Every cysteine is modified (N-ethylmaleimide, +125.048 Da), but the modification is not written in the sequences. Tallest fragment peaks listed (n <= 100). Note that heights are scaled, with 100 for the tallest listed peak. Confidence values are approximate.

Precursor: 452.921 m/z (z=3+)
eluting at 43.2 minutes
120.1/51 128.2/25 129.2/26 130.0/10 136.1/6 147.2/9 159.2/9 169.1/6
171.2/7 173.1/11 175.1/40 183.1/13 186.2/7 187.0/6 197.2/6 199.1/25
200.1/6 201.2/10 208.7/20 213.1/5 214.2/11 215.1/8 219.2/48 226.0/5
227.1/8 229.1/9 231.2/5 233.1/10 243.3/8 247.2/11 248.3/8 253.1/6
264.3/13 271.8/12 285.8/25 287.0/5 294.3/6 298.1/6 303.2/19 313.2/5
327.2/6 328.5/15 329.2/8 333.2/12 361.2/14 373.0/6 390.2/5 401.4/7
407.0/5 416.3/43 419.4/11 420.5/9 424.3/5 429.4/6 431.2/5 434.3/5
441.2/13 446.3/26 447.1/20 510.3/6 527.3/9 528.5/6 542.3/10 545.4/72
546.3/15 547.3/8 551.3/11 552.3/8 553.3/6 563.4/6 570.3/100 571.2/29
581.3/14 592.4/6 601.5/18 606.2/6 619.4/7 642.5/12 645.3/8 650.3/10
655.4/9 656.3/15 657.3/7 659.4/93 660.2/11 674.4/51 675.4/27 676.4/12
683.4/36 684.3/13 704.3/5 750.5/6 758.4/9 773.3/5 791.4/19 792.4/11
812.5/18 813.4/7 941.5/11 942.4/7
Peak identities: 175.1 (y1+ +R), 303.2 (y2+ +K), 416.3 (y3+ +L), 208.7 (y3++), 545.4 (y4+ +E), 674.4 (y5+ +E), 601.5 (y9++), 441.2 (b3+ +[+42.0106]-LRE), 570.3 (b4+ +E), 285.8 (b4++), 683.4 (b5+ +I), 941.5 (b7+ +EE), 424.3 (b3-NH3+), 128.2 (a1+), 542.3 (a4+), 546.3 (y4+ M+1), 571.2 (b4+ M+1), 675.4 (y5+ M+1), 684.3 (b5+ M+1), 942.4 (b7+ M+1)
Call: [+42.0106]-LREEIEELKR
Chance of being right: 0.85
PTMs: acetylation on the N-terminus
Explained intensity: 39%
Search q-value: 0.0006
From protein: General vesicular transport factor p115 (USO1, O60763)
Residues: 735-744
Order not shown by the fragments: R2-E3

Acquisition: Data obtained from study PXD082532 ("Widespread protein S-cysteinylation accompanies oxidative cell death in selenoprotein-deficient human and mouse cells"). Species in the dataset: Homo sapiens and Mus musculus. Experimental condition: extract: in-gel tryptic digest. Proteins were subjected to digestion with trypsin. Instrument: Orbitrap Fusion Lumos; fragmentation: HCD. Fragment m/z values are accurate only to about 0.5.